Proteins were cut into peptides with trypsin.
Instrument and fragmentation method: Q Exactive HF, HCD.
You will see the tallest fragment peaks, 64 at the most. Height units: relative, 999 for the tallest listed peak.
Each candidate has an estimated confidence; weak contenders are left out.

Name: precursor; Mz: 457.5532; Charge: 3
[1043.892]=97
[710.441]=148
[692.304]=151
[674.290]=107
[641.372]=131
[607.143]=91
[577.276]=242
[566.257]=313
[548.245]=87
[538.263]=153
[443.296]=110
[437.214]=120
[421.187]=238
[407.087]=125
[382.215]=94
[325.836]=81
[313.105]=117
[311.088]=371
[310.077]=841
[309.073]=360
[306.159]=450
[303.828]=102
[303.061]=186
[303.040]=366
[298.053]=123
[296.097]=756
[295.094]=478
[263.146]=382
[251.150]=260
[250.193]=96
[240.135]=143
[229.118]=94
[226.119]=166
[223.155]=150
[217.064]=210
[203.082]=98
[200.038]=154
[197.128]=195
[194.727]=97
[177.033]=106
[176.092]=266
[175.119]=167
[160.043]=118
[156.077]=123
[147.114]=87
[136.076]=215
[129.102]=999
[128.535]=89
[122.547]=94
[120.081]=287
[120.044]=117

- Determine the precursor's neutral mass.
  1369.638 Da, the result of (m/z minus 1.00728) times 3.

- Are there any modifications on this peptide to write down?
  No, none.

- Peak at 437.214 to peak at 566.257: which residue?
  The difference is 129.043, which corresponds to glutamate (E), residue mass 129.043.

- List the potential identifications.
  1. HIGEEIDGVDMR [almost certain, 99%]

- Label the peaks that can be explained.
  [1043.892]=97 unassigned
[710.441]=148 unassigned
[692.304]=151 y(6)
[674.290]=107 y(6)-H2O
[641.372]=131 unassigned
[607.143]=91 unassigned
[577.276]=242 y(5)
[566.257]=313 b(5)
[548.245]=87 b(5)-H2O
[538.263]=153 a(5)
[443.296]=110 unassigned
[437.214]=120 b(4)
[421.187]=238 y(3)
[407.087]=125 unassigned
[382.215]=94 unassigned
[325.836]=81 unassigned
[313.105]=117 unassigned
[311.088]=371 unassigned
[310.077]=841 unassigned
[309.073]=360 unassigned
[306.159]=450 y(2)
[303.828]=102 unassigned
[303.061]=186 unassigned
[303.040]=366 unassigned
[298.053]=123 unassigned
[296.097]=756 unassigned
[295.094]=478 unassigned
[263.146]=382 unassigned
[251.150]=260 b(2)
[250.193]=96 unassigned
[240.135]=143 unassigned
[229.118]=94 unassigned
[226.119]=166 unassigned
[223.155]=150 a(2)
[217.064]=210 unassigned
[203.082]=98 unassigned
[200.038]=154 unassigned
[197.128]=195 unassigned
[194.727]=97 unassigned
[177.033]=106 unassigned
[176.092]=266 unassigned
[175.119]=167 y(1)
[160.043]=118 unassigned
[156.077]=123 unassigned
[147.114]=87 unassigned
[136.076]=215 unassigned
[129.102]=999 unassigned
[128.535]=89 unassigned
[122.547]=94 unassigned
[120.081]=287 unassigned
[120.044]=117 unassigned

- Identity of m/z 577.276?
  The peak at m/z 577.276 is y(5): the last 5 residues (GVDMR), charge 1+.

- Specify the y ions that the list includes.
  y1, y2, y3, y5 and y6.